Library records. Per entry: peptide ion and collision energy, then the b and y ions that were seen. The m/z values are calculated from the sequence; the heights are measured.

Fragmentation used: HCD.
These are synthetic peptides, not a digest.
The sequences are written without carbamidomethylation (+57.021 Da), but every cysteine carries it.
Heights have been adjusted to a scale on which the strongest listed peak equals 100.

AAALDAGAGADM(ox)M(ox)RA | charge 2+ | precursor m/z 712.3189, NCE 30
143.081 26 b2
214.119 100 b3
327.203 14 b4
427.678 3 y8^2+
442.230 3 b5
491.708 3 y10^2+
549.221 19 y11^2+
570.288 4 b7
605.763 38 y12^2+
641.282 8 y13^2+
667.795 2 b14^2+
726.291 16 y6
854.349 38 y8
982.408 17 y10
1097.435 72 y11
1210.519 6 y12
1281.556 4 y13

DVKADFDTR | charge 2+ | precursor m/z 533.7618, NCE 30
175.119 4 y1
215.103 6 b2
276.167 100 y2
343.198 3 b3
391.194 2 y3
414.235 10 b4
426.714 75 y7^2+
476.248 27 y8^2+
529.262 4 b5
538.262 13 y4
653.289 19 y5
676.330 3 b6
724.326 54 y6
791.357 11 b7
852.421 17 y7

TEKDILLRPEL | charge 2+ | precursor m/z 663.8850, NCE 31
132.102 3 y1
231.098 21 b2
358.197 27 y3
359.193 9 b3
474.219 38 b4
485.290 5 b8^2+
514.298 34 y4
533.816 1 b9^2+
548.840 100 y9^2+
587.304 21 b5
598.338 10 b10^2+
613.361 9 y10^2+
627.382 48 y5
700.388 10 b6
740.466 72 y6
813.472 8 b7
853.551 50 y7
968.578 91 y8
969.573 51 b8
1096.672 30 y9

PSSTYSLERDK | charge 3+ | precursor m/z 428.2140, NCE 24
147.113 10 y1
185.092 11 b2
209.624 3 y3^2+
262.140 2 y2
272.124 2 b3
274.145 2 y4^2+
330.687 5 y5^2+
373.172 9 b4
374.203 8 y6^2+
418.241 8 y3
455.735 11 y7^2+
506.259 9 y8^2+
536.235 5 b5
547.283 25 y4
549.775 36 y9^2+
568.765 10 b10^2+
593.291 100 y10^2+
623.267 5 b6
660.367 19 y5
747.400 23 y6
910.463 9 y7
1011.511 3 y8

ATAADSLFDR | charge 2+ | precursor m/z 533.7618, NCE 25
173.092 51 b2
175.119 7 y1
244.129 17 b3
290.146 5 y2
315.166 14 b4
430.193 7 b5
437.214 25 y3
447.719 12 y8^2+
498.243 13 y9^2+
517.225 2 b6
550.298 14 y4
630.309 2 b7
637.330 39 y5
752.357 77 y6
823.394 72 y7
894.432 100 y8
995.479 2 y9

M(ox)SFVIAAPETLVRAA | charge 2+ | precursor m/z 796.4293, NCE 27
235.075 38 b2
317.193 6 y3
382.143 66 b3
416.262 3 y4
481.212 49 b4
529.346 3 y5
556.327 1 y11^2+
594.296 17 b5
630.393 5 y6
665.333 11 b6
736.370 10 b7
759.436 2 y7
856.489 96 y8
927.526 56 y9
998.563 100 y10
1111.647 75 y11
1210.715 35 y12
1357.784 6 y13
1444.816 2 y14